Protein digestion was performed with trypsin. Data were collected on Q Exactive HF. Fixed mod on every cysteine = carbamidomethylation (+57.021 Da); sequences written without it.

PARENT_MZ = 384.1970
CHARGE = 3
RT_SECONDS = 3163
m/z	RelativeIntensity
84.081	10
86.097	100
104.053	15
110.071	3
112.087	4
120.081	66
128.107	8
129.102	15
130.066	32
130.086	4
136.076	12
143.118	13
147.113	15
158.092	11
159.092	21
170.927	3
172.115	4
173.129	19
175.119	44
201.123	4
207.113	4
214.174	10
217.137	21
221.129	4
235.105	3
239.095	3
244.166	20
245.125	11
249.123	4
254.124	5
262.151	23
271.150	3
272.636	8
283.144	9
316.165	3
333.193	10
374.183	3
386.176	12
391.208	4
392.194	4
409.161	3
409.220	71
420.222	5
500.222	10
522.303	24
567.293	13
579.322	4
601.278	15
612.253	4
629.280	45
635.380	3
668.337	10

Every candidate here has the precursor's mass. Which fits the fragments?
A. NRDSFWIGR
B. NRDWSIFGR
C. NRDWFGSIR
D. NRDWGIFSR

Candidate D. Tally of matched b and y ions: 3 for A, 4 for B, 4 for C and 8 for D.

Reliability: 0.99
Explained peaks: 175.119: y1 | 262.151: y2 | 409.220: y3 | 522.303: y4 | 579.322: y5 | 271.150: b2 | 386.176: b3 | 629.280: b5 | 158.092: y1-NH3 | 245.125: y2-NH3 | 391.208: y3-H2O | 392.194: y3-NH3 | 254.124: b2-NH3 | 612.253: b5-NH3 | 207.113: internal FS-CO | 235.105: internal FS | 86.097: immonium L/I | 112.087: immonium R-NH3 | 120.081: immonium F | 159.092: immonium W